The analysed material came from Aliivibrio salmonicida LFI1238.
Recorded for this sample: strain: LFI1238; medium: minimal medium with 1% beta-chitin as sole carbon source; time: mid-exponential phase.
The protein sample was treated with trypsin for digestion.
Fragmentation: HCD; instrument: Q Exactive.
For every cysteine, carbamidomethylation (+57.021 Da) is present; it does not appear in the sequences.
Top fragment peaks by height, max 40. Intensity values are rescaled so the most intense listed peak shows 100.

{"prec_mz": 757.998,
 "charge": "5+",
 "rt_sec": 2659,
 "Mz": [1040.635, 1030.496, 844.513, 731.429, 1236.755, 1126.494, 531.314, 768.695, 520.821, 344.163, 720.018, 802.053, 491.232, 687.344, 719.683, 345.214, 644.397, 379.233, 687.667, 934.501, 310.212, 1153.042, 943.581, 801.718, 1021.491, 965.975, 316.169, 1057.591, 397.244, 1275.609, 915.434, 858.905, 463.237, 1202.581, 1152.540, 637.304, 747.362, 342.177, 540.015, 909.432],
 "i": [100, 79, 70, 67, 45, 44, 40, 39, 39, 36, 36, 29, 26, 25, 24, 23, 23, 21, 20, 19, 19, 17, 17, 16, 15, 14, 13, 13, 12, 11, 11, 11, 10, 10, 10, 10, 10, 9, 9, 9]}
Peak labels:
- y3 +TPK, 345.21
- y5 +SV, 531.31
- y6 +I, 644.40
- y7 +S, 731.43
- y8 +I, 844.51
- y9 +V, 943.58
- y10 +P, 1040.64
- y10 2+, 520.82
- y12 +PV, 1236.76
- b3 +NVQ, 342.18
- b6 +TGH, 637.30
- b10, 1126.49
- b15 2+, 858.91
- b16 2+ +T, 909.43
- b17 2+ +L, 965.98
- b18 2+ +E, 1030.50
- b19 3+ +P, 719.68
- b20 2+ +M(+15.99), 1152.54
- b20 3+, 768.70
- b21 3+ +V, 801.72
- b22 2+ +F, 1275.61
- b18-H2O 2+, 1021.49
- int(PVI), 310.21
- int(PM(+15.99)V), 344.16
- int(PVIS), 397.24
- int(PM(+15.99)VF), 491.23
- b19 3+ isotope, 720.02
- b21 3+ isotope, 802.05
- b20 2+ isotope, 1153.04
Peptide call: NVQTGHTLCDPKHEVTLEPM(+15.99)VFPVPVISISVTPK
Confidence: confident, 99%
PTMs: oxidation on M20
Monoisotopic mass: 3784.9532 Da
Cleavages seen: 18 of 33
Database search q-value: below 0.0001
Species: Aliivibrio salmonicida
Neutral mass: 3784.954 Da
Residues the ladder does not order: N1-Q3, T4-H6, T7-D10, P11-V15, P23-V24, S30-V31, T32-K34